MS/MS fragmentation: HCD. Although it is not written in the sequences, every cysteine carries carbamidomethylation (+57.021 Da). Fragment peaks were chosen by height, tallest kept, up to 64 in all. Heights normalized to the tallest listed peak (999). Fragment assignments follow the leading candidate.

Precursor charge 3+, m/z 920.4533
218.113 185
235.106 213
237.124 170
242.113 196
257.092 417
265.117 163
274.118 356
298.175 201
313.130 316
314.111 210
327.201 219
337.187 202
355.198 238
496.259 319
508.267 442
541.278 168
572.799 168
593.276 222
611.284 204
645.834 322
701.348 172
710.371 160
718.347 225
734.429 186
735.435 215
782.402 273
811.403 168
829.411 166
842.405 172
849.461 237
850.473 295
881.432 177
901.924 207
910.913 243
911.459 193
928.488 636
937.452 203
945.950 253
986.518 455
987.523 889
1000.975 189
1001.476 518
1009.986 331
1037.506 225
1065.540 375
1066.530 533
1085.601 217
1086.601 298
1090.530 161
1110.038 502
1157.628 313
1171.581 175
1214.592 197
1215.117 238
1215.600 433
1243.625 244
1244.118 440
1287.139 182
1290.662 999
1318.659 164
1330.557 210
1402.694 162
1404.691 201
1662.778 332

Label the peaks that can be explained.
218.113 y3; 718.347 y7; 928.488 y9; 1065.540 y10; 1290.662 y12; 645.834 y12^2; 1662.778 y15; 881.432 y16^2; 945.950 y17^2; 1009.986 y18^2; 1066.530 y19^2; 1110.038 y20^2; 1215.117 y22^2; 1243.625 y23^2; 829.411 y23^3; 1287.139 y24^2; 274.118 b2; 541.278 b5; 701.348 y13-NH3^2; 937.452 y17-NH3^2; 1000.975 y18-H2O^2; 1001.476 y18-NH3^2; 313.130 b3-H2O; 235.106 internal YA; 237.124 internal TY-CO; 242.113 internal SGP; 265.117 internal TY; 298.175 internal PLS; 355.198 internal SGPL; 710.371 internal PQHPLH; 1244.118 y23^2 13C

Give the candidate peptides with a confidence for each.
1. WSGPLSLQEVDEQPQHPLHVTYAGA, 0.99